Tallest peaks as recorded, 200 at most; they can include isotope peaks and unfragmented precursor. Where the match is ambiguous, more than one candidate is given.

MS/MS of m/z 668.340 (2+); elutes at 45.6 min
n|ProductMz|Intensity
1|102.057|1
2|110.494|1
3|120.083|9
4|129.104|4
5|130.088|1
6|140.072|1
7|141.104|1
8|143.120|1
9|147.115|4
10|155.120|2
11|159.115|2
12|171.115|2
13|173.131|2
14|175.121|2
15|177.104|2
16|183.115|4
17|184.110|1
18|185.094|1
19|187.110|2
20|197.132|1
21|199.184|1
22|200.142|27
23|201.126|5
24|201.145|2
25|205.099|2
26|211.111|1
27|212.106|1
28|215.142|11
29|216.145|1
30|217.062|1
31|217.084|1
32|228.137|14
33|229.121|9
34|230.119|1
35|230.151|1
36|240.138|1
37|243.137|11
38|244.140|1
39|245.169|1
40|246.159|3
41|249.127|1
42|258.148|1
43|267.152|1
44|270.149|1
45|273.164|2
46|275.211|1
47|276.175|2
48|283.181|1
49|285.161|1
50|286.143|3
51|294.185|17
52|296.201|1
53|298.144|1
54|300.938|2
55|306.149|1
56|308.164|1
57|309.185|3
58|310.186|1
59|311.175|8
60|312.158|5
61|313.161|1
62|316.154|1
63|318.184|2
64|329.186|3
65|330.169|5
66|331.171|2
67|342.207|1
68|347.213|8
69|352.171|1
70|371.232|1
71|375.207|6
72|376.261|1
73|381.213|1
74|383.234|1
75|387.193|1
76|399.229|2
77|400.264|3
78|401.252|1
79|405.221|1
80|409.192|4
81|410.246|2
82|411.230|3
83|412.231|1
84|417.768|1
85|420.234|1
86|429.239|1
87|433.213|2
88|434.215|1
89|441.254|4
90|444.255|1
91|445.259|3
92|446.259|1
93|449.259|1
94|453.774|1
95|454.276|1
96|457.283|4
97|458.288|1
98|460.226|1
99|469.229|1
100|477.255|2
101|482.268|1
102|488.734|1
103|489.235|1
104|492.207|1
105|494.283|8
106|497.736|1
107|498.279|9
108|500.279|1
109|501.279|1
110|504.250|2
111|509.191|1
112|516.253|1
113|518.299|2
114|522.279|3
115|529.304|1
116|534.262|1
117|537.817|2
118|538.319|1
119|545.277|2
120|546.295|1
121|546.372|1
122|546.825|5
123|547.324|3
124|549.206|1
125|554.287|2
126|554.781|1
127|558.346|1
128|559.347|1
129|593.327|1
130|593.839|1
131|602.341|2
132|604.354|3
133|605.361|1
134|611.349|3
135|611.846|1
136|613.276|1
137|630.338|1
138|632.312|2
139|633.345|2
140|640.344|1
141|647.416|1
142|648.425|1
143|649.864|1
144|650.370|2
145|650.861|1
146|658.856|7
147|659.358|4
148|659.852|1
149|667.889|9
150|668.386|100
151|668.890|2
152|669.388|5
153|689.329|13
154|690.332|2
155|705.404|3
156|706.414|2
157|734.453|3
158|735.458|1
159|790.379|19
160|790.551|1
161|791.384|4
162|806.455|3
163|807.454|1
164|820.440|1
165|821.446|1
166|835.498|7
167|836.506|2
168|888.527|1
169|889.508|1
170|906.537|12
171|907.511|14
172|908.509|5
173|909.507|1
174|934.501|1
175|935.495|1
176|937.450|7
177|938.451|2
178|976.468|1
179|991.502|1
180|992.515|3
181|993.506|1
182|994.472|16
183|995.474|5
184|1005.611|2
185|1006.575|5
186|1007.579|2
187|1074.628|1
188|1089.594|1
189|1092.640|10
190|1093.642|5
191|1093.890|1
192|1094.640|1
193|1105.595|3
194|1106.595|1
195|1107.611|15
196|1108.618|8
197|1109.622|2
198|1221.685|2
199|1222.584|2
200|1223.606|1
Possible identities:
#1 LDLGFTGQEEAR: 0.65
#2 LDIGFTGQEEAR: 0.30
The sequence fits with Ile and with Leu.
Observed mass: 1334.665 Da
Assignments (top candidate): y7 = 790.379 | y9 = 994.472 | y6 = 689.329 | b2 = 229.121 | F immonium = 120.083 | y8 = 937.450 | y3 = 375.207 | a2 = 201.126 | y9 13C = 995.474 | y7 13C = 791.384 | int. DLG = 286.143 | y2 = 246.159 | y4 = 504.250 | y6 13C = 690.332 | y8 13C = 938.451 | y11 = 1222.584 | int. DLGF = 433.213 | y1 = 175.121 | y10 2+ = 554.287 | y10-H2O 2+ = 545.277 | b4 = 399.229 | int. LGF = 318.184 | y5 = 632.312 | y9-H2O 2+ = 488.734 | b3 = 342.207 | y9-H2O = 976.468 | y8-H2O 2+ = 460.226 | b5 = 546.295 | y8 2+ = 469.229 | b2-H2O = 211.111 | E immonium = 102.057 | int. DLGF 13C = 434.215 | y9-H2O 2+ 13C = 489.235 | a4 = 371.232 | int. GFT = 306.149 | y9 2+ = 497.736
Probably co-isolated: NITVTTTFGPGVK [z=2] - y1 = 147.115 | b2 = 228.137 | b3 = 329.186 | y4 = 400.264 | y5 = 457.283 | b5 = 529.304 | y6 = 604.354 | y7 = 705.404 | y8 = 806.455 | b9 = 935.495 | y10 = 1006.575

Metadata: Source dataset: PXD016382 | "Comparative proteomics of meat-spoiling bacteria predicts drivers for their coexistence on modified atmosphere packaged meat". Enzyme: trypsin. Instrument = Q Exactive HF-X; fragmentation = HCD.